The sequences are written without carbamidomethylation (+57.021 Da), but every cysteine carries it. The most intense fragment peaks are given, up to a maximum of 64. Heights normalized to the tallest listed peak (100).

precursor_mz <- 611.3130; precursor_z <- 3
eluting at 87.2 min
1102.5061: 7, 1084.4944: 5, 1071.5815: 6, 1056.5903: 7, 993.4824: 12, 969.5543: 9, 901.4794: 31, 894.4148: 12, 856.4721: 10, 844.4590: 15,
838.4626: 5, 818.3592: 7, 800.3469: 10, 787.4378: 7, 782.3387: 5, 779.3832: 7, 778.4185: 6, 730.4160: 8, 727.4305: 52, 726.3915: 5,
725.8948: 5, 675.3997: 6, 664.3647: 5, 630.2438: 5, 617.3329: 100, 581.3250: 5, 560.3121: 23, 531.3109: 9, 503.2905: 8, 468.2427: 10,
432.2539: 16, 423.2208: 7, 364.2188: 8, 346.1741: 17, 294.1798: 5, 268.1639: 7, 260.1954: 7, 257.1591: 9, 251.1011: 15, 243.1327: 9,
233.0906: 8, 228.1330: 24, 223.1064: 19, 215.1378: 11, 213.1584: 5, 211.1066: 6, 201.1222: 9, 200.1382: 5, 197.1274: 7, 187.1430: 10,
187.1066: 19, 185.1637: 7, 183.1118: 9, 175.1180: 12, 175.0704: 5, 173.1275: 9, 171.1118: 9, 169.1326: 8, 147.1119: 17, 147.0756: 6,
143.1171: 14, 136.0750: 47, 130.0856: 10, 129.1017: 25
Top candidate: SSSGGTGGGIGLGGGLGGAGTVR
Conf.: very high
PTMs: none | Molecular formula: C73H126N26O29 | Monoisotopic mass: 1830.9184 Da | Error: -0.7 ppm | Share of listed intensity explained: 38% | Backbone bonds with an ion: 12 of 22 | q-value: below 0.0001 | Species: Sparus aurata | Order not fixed by the main ion series: S3-I10, G20-V22
Ions assigned:
1102.5061: 7 <b15>, 1084.4944: 5 <b15-H2O>, 1071.5815: 6 <y13>, 1056.5903: 7 <none>, 993.4824: 12 <none>, 969.5543: 9 <none>, 901.4794: 31 <y11>, 894.4148: 12 <none>, 856.4721: 10 <none>, 844.4590: 15 <y10>,
838.4626: 5 <none>, 818.3592: 7 <b11>, 800.3469: 10 <b11-H2O>, 787.4378: 7 <y9>, 782.3387: 5 <none>, 779.3832: 7 <none>, 778.4185: 6 <none>, 730.4160: 8 <y8>, 727.4305: 52 <none>, 726.3915: 5 <none>,
725.8948: 5 <none>, 675.3997: 6 <none>, 664.3647: 5 <none>, 630.2438: 5 <b9-H2O>, 617.3329: 100 <y7>, 581.3250: 5 <none>, 560.3121: 23 <y6>, 531.3109: 9 <none>, 503.2905: 8 <y5>, 468.2427: 10 <none>,
432.2539: 16 <y4>, 423.2208: 7 <none>, 364.2188: 8 <none>, 346.1741: 17 <none>, 294.1798: 5 <none>, 268.1639: 7 <none>, 260.1954: 7 <none>, 257.1591: 9 <y2-NH3>, 251.1011: 15 <none>, 243.1327: 9 <none>,
233.0906: 8 <none>, 228.1330: 24 <int(GGI)>, 223.1064: 19 <none>, 215.1378: 11 <none>, 213.1584: 5 <none>, 211.1066: 6 <none>, 201.1222: 9 <none>, 200.1382: 5 <none>, 197.1274: 7 <none>, 187.1430: 10 <none>,
187.1066: 19 <none>, 185.1637: 7 <none>, 183.1118: 9 <none>, 175.1180: 12 <y1>, 175.0704: 5 <b2>, 173.1275: 9 <none>, 171.1118: 9 <none>, 169.1326: 8 <none>, 147.1119: 17 <none>, 147.0756: 6 <a2>,
143.1171: 14 <none>, 136.0750: 47 <none>, 130.0856: 10 <none>, 129.1017: 25 <none>
Probably co-isolated: YSLEPVAAELK [z=2] - y1 147.1119, b2 251.1011, y2 260.1954, y5 531.3109, y7 727.4305, y8 856.4721, y9 969.5543, y10 1056.5903

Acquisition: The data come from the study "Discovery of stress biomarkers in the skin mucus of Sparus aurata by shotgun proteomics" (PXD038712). The biological material was derived from Sparus aurata. Conditions of this sample: material: skin mucus; treatment: hypoxia. Proteolytic enzyme: trypsin. Run on Q Exactive.